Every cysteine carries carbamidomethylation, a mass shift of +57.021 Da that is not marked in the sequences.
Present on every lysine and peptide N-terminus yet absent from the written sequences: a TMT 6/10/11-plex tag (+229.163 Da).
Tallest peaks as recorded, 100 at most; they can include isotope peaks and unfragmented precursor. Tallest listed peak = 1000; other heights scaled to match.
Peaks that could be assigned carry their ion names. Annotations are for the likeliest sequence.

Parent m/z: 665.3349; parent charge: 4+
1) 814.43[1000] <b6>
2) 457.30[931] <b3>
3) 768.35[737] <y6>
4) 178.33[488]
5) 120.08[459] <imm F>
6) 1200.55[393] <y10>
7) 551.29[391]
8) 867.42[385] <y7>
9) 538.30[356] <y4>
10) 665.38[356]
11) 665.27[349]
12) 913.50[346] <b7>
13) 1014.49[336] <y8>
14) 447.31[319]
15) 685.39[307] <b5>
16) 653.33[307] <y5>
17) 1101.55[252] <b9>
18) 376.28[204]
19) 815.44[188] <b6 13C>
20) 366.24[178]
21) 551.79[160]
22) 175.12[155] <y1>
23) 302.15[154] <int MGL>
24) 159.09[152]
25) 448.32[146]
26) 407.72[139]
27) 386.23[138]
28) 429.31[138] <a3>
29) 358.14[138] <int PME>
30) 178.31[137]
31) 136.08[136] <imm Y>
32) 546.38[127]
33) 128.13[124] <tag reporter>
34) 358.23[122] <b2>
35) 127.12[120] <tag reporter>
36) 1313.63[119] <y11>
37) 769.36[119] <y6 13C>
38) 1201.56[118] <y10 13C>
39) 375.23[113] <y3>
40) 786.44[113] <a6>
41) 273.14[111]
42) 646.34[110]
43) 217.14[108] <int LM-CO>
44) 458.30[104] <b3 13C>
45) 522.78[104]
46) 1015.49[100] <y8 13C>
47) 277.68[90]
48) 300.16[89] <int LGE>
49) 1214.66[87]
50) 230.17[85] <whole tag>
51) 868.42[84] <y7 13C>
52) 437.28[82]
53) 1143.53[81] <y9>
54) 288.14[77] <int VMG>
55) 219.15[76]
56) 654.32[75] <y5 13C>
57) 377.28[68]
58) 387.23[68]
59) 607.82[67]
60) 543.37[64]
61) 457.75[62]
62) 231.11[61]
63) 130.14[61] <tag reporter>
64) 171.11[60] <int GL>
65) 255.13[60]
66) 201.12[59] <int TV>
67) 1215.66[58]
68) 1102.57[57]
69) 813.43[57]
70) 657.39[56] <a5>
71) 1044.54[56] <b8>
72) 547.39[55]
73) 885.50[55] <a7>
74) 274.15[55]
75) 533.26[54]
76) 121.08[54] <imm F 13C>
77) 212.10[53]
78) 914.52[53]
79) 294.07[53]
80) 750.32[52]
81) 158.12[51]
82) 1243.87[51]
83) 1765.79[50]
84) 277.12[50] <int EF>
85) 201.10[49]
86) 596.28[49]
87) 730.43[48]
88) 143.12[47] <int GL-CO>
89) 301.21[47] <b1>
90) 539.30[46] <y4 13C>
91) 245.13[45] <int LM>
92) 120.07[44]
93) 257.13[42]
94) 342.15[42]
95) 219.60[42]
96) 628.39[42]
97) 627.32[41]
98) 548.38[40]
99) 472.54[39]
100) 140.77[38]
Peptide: AGVPMEVMGLMLGEFVDDYTVR
Chance of being right: 0.99
Not ruled out: none in contention
Modifications: only the fixed ones; Mass error: -0.0 ppm; Species: Homo sapiens; Neutral mass: 2657.310 Da

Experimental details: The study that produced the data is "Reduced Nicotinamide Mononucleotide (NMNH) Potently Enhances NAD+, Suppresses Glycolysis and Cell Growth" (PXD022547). Taxonomy: Homo sapiens. The sample: material: cultured cells. The peptides come from proteins digested with trypsin. Data were collected with HCD fragmentation on Orbitrap Fusion Lumos.